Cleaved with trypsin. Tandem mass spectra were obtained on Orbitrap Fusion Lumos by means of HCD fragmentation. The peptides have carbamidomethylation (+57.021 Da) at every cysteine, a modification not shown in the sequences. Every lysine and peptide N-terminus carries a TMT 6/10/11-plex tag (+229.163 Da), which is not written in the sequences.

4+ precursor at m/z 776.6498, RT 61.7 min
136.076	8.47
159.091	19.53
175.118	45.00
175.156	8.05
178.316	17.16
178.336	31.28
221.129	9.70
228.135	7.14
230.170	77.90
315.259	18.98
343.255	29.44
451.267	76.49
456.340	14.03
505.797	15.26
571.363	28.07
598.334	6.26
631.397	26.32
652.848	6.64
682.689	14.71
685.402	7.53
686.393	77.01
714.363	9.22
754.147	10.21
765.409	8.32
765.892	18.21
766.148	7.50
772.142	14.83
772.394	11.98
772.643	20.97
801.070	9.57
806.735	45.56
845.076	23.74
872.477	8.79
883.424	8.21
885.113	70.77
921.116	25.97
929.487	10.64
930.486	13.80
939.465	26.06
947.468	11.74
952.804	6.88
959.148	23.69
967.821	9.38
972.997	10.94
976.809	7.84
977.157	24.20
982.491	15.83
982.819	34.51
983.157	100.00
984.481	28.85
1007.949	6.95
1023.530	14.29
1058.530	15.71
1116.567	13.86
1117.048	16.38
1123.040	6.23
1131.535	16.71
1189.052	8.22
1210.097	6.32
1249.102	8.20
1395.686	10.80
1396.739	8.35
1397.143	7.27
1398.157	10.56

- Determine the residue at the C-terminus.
  Residue: arginine (R).

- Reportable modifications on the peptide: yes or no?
  None.

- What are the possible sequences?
  1. ILDDWGETCKGCAEKSDYIR (confidence 0.99)

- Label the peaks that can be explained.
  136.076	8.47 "immonium Y"
159.091	19.53 "immonium W"
175.118	45.00 "y1"
175.156	8.05 "none"
178.316	17.16 "none"
178.336	31.28 "none"
221.129	9.70 "none"
228.135	7.14 "none"
230.170	77.90 "tag ion"
315.259	18.98 "a1"
343.255	29.44 "b1"
451.267	76.49 "y3"
456.340	14.03 "b2"
505.797	15.26 "y6 2+"
571.363	28.07 "b3"
598.334	6.26 "none"
631.397	26.32 "none"
652.848	6.64 "none"
682.689	14.71 "y13 3+"
685.402	7.53 "none"
686.393	77.01 "b4"
714.363	9.22 "y10 2+"
754.147	10.21 "none"
765.409	8.32 "none"
765.892	18.21 "none"
766.148	7.50 "none"
772.142	14.83 "precursor-H2O 4+"
772.394	11.98 "precursor-NH3 4+"
772.643	20.97 "precursor-NH3 4+ isotope"
801.070	9.57 "none"
806.735	45.56 "y16 3+"
845.076	23.74 "y17 3+"
872.477	8.79 "b5"
883.424	8.21 "y18 3+"
885.113	70.77 "b17 3+"
921.116	25.97 "y19 3+"
929.487	10.64 "b6"
930.486	13.80 "none"
939.465	26.06 "b18 3+"
947.468	11.74 "b12 2+"
952.804	6.88 "none"
959.148	23.69 "none"
967.821	9.38 "none"
972.997	10.94 "y12 2+"
976.809	7.84 "none"
977.157	24.20 "b19 3+"
982.491	15.83 "none"
982.819	34.51 "none"
983.157	100.00 "none"
984.481	28.85 "none"
1007.949	6.95 "none"
1023.530	14.29 "y13 2+"
1058.530	15.71 "b7"
1116.567	13.86 "y15 2+"
1117.048	16.38 "none"
1123.040	6.23 "none"
1131.535	16.71 "none"
1189.052	8.22 "none"
1210.097	6.32 "none"
1249.102	8.20 "none"
1395.686	10.80 "none"
1396.739	8.35 "none"
1397.143	7.27 "none"
1398.157	10.56 "none"